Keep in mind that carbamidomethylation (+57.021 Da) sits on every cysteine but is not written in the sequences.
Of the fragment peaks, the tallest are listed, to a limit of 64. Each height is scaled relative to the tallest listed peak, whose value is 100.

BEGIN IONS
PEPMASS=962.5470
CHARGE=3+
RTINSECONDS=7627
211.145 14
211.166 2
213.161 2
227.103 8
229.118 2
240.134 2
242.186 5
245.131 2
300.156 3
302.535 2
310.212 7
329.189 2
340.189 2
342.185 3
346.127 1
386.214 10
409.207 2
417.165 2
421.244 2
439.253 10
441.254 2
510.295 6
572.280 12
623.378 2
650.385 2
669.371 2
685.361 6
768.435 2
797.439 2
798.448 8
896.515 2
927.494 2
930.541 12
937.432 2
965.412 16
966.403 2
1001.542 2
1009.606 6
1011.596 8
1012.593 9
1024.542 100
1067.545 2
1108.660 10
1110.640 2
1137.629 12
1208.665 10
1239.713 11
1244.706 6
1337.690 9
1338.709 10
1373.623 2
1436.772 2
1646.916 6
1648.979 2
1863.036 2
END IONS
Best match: VLKPAASTLAGVMPLVEALPEILGEGGPR
Match probability: 99%
PTMs: none
Theoretical neutral mass: 2884.6096 Da
Mass error: +3.3 ppm
Share of listed intensity explained: 74%
Bonds covered: 15 of 28
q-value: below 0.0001
Neutral mass: 2884.619 Da
Stretches of unproven order: V1-L2, K3-G11, P14-L15, G24-E25, G27-R29
Ion assignments: {"b4-NH3^2": 211.145, "b2": 213.161, "internal-PE": 227.103, "internal-VE": 229.118, "internal-PAA": 240.134, "internal-LK": 242.186, "internal-VEA": 300.156, "internal-PLV": 310.212, "y3": 329.189, "internal-LPE": 340.189, "internal-MPL": 342.185, "y4": 386.214, "internal-PLVE": 439.253, "internal-VMPL": 441.254, "internal-PLVEA": 510.295, "y6": 572.280, "internal-PLVEAL": 623.378, "b7-NH3": 650.385, "y7": 685.361, "y8": 798.448, "y9": 927.494, "b11": 1009.606, "y10": 1024.542, "b12": 1108.660, "y11": 1137.629, "y12": 1208.665, "b13": 1239.713, "y13": 1337.690, "y14": 1436.772, "y16": 1646.916}

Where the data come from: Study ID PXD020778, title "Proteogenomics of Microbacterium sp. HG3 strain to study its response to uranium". Organism(s): Microbacterium sp. Proteins were separated by SDS-PAGE, gel bands were excised and digested with trypsin, and peptides were analysed by nanoLC-MS/MS with a 180-min gradient on a Q Exactive HF. Sample details: strain: HG3. The proteins underwent trypsin digestion. For these measurements the instrument was Q Exactive HF.